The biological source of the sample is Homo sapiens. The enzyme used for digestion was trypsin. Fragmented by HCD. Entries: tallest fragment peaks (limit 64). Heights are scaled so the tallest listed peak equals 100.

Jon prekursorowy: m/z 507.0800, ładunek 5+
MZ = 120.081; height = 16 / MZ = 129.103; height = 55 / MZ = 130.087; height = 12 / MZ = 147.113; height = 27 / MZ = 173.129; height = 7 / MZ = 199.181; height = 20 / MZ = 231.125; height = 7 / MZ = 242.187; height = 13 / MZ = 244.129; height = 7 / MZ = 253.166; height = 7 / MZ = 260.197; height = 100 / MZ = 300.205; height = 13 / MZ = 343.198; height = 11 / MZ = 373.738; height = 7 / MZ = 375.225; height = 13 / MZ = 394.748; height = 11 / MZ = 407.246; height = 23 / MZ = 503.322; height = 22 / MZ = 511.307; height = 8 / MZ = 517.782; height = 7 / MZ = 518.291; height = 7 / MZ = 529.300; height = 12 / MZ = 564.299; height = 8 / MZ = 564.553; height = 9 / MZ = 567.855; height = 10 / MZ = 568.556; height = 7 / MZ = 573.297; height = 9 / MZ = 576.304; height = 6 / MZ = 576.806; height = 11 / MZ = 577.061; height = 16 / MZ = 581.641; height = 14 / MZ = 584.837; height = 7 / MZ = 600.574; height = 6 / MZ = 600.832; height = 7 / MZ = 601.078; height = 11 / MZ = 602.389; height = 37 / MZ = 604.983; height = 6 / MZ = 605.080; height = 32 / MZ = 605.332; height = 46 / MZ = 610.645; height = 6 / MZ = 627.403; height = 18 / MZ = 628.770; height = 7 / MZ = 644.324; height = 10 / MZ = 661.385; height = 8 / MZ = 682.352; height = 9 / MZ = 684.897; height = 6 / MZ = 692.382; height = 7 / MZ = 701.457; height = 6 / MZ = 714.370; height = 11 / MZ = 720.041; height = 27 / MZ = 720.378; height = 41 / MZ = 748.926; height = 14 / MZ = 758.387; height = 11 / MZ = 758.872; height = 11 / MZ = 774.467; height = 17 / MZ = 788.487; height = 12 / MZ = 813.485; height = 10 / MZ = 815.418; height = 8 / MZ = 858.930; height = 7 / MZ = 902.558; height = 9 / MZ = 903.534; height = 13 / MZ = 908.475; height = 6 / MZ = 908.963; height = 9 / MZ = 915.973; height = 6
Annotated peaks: {"147.113": "y1 +K", "260.197": "y2 +L", "375.225": "y3 +D", "503.322": "y4 +K", "602.389": "y5 +V", "701.457": "y6 +V", "788.487": "y7 +S", "394.748": "y7²⁺", "517.782": "y9²⁺ +MD", "758.872": "y13²⁺", "627.403": "b5", "774.467": "b6 +F", "684.897": "b11²⁺", "915.973": "b15²⁺", "129.103": "y1-H2O", "130.087": "y1-NH3", "242.187": "y2-H2O", "573.297": "y10-H2O²⁺", "567.855": "b9-H2O²⁺", "199.181": "a2", "343.198": "int. VKD", "120.081": "immonium F"}
Top hit: IIRPFFLKHESQ(+0.98)MDSVVKDLK
Posterior probability: 80%
Also possible: IIRPFFLKHESQMDSVVKDLK as its M+1 isotope 15%
Organism: Homo sapiens; Neutral mass: 2530.364 Da